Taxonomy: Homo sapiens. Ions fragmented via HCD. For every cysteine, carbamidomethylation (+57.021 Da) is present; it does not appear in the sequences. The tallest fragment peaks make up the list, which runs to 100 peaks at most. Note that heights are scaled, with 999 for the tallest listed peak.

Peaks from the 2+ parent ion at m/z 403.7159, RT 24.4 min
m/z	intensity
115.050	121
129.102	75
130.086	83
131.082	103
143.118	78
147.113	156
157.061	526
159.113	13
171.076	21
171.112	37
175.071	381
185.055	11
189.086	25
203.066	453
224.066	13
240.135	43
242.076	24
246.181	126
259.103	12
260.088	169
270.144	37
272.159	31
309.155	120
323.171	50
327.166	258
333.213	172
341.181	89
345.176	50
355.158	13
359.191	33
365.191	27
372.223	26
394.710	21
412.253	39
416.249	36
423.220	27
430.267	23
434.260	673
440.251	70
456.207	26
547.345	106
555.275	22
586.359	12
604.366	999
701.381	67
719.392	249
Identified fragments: y1+ (147.113) | y2+ (246.181) | y3+ (333.213) | y4+ (434.260) | y5+ (547.345) | y6+ (604.366) | y7+ (719.392) | b2+ (203.066) | b3+ (260.088) | y1-H2O+ (129.102) | y1-NH3+ (130.086) | y4-H2O+ (416.249) | y6-H2O+ (586.359) | y7-H2O+ (701.381) | b2-H2O+ (185.055) | b3-H2O+ (242.076) | b4-H2O+ (355.158) | b5-H2O+ (456.207) | a2+ (175.071) | parent-H2O++ (394.710) | int. GI-CO (143.118) | int. TS-H2O (171.076) | int. GI (171.112) | int. TS (189.086) | int. GIT (272.159) | int. GITS (359.191)
Best candidate: SDGITSVK
Conf.: high, 99%
Other contenders: none
Modifications: none | Molecular formula: C33H59N9O14 | Theoretical neutral mass: 805.4181 Da | Error: -1.1 ppm | Intensity explained: 71% | Taxon: Homo sapiens | Precursor neutral mass: 805.417 Da